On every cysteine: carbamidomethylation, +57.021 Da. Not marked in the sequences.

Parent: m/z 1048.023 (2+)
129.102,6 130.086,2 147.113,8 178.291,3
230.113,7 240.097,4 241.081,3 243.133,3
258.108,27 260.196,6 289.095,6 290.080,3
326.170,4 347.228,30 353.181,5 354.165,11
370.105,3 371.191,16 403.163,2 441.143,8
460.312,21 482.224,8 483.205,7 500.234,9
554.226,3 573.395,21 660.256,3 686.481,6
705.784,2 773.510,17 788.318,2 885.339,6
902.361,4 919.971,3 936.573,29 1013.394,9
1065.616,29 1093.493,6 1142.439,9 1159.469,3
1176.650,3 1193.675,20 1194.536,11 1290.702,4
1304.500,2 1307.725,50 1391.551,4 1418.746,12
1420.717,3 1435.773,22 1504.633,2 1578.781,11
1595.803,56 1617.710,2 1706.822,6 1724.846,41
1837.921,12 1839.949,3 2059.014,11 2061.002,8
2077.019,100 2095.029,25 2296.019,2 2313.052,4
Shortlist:
- QEIECQNQEYSLLLSIK	99%
Elemental formula: C90H147N23O32S
Monoisotopic mass: 2094.0303 Da
Intensity explained: 77%
Cleavages seen: 15 of 16
Taxon: Homo sapiens
Neutral mass: 2094.031 Da
Stretches of unproven order: Q1-E2
Assignments:
ion	m/z
y(1)	147.113
y(2)	260.196
y(3)	347.228
y(4)	460.312
y(5)	573.395
y(6)	686.481
y(7)	773.510
y(8)	936.573
y(9)	1065.616
y(10)	1193.675
y(11)	1307.725
y(12)	1435.773
y(13)	1595.803
y(14)	1724.846
y(15)	1837.921
b(2)	258.108
b(3)	371.191
b(4)	500.234
b(6)	788.318
b(7)	902.361
b(9)	1159.469
y(1)-H2O	129.102
y(1)-NH3	130.086
y(10)-NH3	1176.650
y(11)-NH3	1290.702
y(12)-NH3	1418.746
y(13)-NH3	1578.781
y(14)-H2O	1706.822
b(2)-H2O	240.097
b(2)-NH3	241.081
b(3)-H2O	353.181
b(3)-NH3	354.165
b(4)-H2O	482.224
b(4)-NH3	483.205
b(7)-NH3	885.339
b(8)-NH3	1013.394
b(9)-NH3	1142.439
b(11)-H2O	1391.551
b(12)-H2O	1504.633
b(13)-H2O	1617.710
a(2)	230.113
p	2095.029
internal EI	243.133
internal CQ	289.095
internal EC	290.080
internal IEC	403.163

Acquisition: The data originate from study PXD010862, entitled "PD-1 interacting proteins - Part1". Taxon: Mus musculus. The sample: material: CD4+ effector T cells; extract: Strep-Tactin affinity purification of PD-1 complexes. Cleavage enzyme: trypsin. The spectra were recorded on Orbitrap Fusion Lumos. Charge deconvolution was applied to those fragments whose charge was readable.